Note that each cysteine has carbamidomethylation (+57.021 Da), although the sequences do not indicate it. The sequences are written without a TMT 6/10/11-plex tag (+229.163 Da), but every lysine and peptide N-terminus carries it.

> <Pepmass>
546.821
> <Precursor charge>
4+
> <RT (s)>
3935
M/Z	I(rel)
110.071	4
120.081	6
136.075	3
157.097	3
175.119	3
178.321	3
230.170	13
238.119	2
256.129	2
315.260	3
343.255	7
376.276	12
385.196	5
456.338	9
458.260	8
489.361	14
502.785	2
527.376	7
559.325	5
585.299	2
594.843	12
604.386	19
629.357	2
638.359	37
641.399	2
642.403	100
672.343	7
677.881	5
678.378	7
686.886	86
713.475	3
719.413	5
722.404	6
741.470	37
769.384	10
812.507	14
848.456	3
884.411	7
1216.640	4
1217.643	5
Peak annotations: 376.276 -> y1 +K | 489.361 -> y2 +I | 604.386 -> y3 +D | 719.413 -> y4 +N(deam) | 848.456 -> y5 +E | 502.785 -> y6++ +R | 559.325 -> y7++ +I | 594.843 -> y8++ +A | 638.359 -> y9++ +S | 686.886 -> y10++ +P | 458.260 -> y10+++ | 722.404 -> y11++ +A | 343.255 -> b1 +L | 456.338 -> b2 +I | 527.376 -> b3 +A | 642.403 -> b4 +D | 741.470 -> b5 +V | 812.507 -> b6 +A | 629.357 -> y9-H2O++ | 677.881 -> y10-H2O++ | 678.378 -> y10-NH3++ | 315.260 -> a1 | 713.475 -> a5 | 238.119 -> internal-APS-H2O | 256.129 -> internal-APS | 230.170 -> cleaved tag
Peptide: LIADVAPSAIREN(deam)DIK, 0.99
Monoisotopic mass: 2183.2567 Da; Source protein: Flap endonuclease 1 (FEN1, P39748); Organism: Homo sapiens; Observed mass: 2183.255 Da

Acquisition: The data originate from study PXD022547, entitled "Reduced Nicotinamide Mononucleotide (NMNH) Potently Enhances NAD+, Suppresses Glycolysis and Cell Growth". Sample from Homo sapiens. Sample conditions: material: cultured cells. Cleavage enzyme: trypsin. Spectra from Orbitrap Fusion Lumos, fragmentation method HCD.